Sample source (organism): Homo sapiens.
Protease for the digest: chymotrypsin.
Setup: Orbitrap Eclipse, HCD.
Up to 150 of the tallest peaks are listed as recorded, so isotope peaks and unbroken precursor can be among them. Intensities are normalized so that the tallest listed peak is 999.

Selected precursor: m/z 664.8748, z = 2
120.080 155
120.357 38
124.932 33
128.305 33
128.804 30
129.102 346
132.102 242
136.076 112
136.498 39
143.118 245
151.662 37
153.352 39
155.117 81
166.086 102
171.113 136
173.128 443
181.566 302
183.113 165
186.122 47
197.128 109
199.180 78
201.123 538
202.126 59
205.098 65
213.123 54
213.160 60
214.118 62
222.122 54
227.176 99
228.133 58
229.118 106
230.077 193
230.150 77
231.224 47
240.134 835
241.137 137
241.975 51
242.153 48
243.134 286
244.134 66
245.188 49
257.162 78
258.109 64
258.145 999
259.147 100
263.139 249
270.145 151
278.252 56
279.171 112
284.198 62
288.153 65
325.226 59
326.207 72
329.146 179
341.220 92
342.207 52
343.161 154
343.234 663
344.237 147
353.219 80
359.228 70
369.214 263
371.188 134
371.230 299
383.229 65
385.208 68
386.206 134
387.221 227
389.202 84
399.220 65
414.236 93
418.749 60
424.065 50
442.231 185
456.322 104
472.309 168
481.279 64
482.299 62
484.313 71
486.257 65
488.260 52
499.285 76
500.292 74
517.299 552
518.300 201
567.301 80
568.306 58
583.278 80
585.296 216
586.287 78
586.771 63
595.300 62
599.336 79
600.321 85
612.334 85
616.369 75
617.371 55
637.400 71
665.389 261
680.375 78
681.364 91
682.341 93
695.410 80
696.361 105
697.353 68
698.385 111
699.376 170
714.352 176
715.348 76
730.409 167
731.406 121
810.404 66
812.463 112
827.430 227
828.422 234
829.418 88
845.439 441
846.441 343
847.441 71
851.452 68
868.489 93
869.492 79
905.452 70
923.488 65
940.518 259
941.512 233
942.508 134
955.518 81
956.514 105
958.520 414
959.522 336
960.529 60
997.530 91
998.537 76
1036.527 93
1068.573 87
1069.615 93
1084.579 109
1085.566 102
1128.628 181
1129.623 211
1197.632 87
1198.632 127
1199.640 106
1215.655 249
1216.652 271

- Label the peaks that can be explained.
  132.10 [y1], 143.12 [internal GL-CO], 171.11 [internal GL], 173.13 [a2], 183.11 [b2-H2O], 186.12 [internal NV-CO], 199.18 [internal LL-CO], 201.12 [b2], 202.13 [b2 iso1], 214.12 [internal NV], 227.18 [internal LL], 229.12 [internal LD], 230.08 [internal DN], 230.15 [a3], 240.13 [b3-H2O], 241.14 [b3-H2O iso1], 243.13 [y2-H2O], 257.16 [internal KQ], 258.11 [internal QE], 258.15 [b3], 259.15 [b3 iso1], 284.20 [internal GLL], 329.15 [internal DNV], 343.16 [internal LDN], 343.23 [a4], 344.24 [a4 iso1], 353.22 [b4-H2O], 371.19 [y3-H2O], 371.23 [b4], 386.21 [internal KQE], 389.20 [y3], 442.23 [internal LDNV], 456.32 [a5], 484.31 [b5], 499.29 [y4-H2O], 517.30 [y4], 518.30 [y4 iso1], 599.34 [b6], 616.37 [y5], 617.37 [y5 iso1], 696.36 [b7-NH3], 730.41 [y6], 731.41 [y6 iso1], 827.43 [y7-H2O], 845.44 [y7], 846.44 [y7 iso1], 847.44 [y7 iso2], 940.52 [y8-H2O], 958.52 [y8], 959.52 [y8 iso1], 960.53 [y8 iso2], 1128.63 [y10], 1129.62 [y10 iso1], 1198.63 [y11-NH3], 1199.64 [y11-NH3 iso1], 1215.66 [y11], 1216.65 [y11 iso1]

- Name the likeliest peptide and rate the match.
  LSGLLDNVKQEL [0.99]

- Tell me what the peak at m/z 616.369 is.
  Assignment for m/z 616.369: y5, i.e. the last 5 residues (VKQEL), charge 1+.

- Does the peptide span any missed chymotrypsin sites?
  3; cleavage was missed after L1, L4 and L5.

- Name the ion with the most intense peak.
  It is b3 at m/z 258.145: the first 3 residues (LSG), charge 1+.

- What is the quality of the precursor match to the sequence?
  Against the calculated m/z of 664.8746, the error is +0.2 ppm.